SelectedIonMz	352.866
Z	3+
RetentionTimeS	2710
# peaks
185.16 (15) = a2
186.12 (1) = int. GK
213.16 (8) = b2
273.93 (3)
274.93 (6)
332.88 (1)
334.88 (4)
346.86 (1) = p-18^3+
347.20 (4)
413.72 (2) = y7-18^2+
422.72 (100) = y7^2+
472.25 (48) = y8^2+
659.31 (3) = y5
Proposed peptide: IVGKYGTRY, probability 90%
Modified residues: none
Cleavages seen: 3 of 8
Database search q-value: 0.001
Protein: Large ribosomal subunit protein eL43 (RPL37A, P61513)
Position in protein: 10-18

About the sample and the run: Sample origin: Homo sapiens. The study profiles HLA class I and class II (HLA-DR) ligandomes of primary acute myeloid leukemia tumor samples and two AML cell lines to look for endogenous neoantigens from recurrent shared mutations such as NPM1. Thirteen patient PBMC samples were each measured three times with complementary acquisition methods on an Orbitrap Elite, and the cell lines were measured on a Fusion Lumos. Which protease was used? None; the peptides were measured undigested. Fragmentation was done with CID.